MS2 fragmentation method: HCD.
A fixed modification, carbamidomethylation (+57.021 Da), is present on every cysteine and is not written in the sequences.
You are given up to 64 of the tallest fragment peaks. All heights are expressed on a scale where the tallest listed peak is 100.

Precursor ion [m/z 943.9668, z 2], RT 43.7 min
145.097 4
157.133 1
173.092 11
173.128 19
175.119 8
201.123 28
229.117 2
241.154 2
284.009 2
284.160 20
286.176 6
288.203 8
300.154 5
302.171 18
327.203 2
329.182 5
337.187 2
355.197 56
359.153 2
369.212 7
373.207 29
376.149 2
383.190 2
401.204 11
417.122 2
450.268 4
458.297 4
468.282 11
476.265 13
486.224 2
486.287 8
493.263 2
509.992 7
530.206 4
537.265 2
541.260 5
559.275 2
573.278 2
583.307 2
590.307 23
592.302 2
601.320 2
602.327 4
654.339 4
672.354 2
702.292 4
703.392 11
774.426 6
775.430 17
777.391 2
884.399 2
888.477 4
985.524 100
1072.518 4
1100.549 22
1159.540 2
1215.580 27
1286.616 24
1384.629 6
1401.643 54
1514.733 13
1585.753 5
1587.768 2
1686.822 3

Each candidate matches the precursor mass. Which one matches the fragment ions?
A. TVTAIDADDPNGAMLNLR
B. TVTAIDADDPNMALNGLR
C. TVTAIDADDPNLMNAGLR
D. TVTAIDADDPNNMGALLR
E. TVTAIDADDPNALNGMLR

E = TVTAIDADDPNALNGMLR. Matched b and y ions per candidate: 19 for A, 19 for B, 19 for C, 19 for D and 22 for E.

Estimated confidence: very strong, 99%
Assignments: 145.097 (TA-CO internal), 173.092 (TA internal), 173.128 (a2), 175.119 (y1), 201.123 (b2), 229.117 (ID internal), 284.160 (b3-H2O), 286.176 (TAI internal), 288.203 (y2), 300.154 (AID internal), 302.171 (b3), 355.197 (b4-H2O), 373.207 (b4), 401.204 (TAID internal), 417.122 (DADD internal), 458.297 (a5), 468.282 (b5-H2O), 476.265 (y4), 486.287 (b5), 493.263 (y9++), 573.278 (y5-NH3), 583.307 (b6-H2O), 590.307 (y5), 601.320 (b6), 654.339 (b7-H2O), 672.354 (b7), 703.392 (y6), 774.426 (y7), 884.399 (b9-H2O), 888.477 (y8), 985.524 (y9), 1100.549 (y10), 1215.580 (y11), 1286.616 (y12), 1384.629 (y13-NH3), 1401.643 (y13), 1514.733 (y14), 1585.753 (y15), 1686.822 (y16)